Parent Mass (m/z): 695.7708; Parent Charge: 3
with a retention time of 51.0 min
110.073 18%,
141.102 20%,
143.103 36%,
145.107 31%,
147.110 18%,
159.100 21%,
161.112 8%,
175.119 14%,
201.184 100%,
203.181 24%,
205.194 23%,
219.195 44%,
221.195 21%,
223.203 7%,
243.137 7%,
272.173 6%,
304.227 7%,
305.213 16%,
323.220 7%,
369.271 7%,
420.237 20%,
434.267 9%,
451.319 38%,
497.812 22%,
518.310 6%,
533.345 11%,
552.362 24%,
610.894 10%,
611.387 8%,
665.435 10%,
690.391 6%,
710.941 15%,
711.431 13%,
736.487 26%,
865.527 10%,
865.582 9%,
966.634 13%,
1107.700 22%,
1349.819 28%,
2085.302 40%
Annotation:
451.319,y1
552.362,y2
736.487,y4
865.527,y5
865.582,b2
497.812,b3^2+
1107.700,b4
610.894,b5^2+
1349.819,b6
710.941,b7^2+
966.634,a3
2085.302,parent
305.213,cleaved tag
Plausible peptides:
#1 [+304.2054]-K[+304.2054]QELLEALTK[+304.2054], probability 99%
Modifications: an iTRAQ 8-plex tag on the N-terminus, an iTRAQ 8-plex tag on K1 and an iTRAQ 8-plex tag on K10; Calculated mass: 2084.2973 Da; Matched intensity: 35%; Bonds covered: 8 of 9; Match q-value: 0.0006; Source protein: X-ray repair cross-complementing protein 6 (XRCC6, P12956); Position in protein: 596-605; Organism: Homo sapiens; Order not shown by the fragments: K1-Q2

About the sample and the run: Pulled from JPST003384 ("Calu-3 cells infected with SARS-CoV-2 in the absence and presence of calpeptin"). The sample was taken from Homo sapiens. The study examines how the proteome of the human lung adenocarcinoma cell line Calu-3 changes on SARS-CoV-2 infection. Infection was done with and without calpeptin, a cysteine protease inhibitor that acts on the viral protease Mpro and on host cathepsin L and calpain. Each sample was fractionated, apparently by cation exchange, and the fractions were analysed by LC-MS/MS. Sample conditions: strain: Calu-3; material: cells. Proteolysis: trypsin. Data were collected on TripleTOF 5600.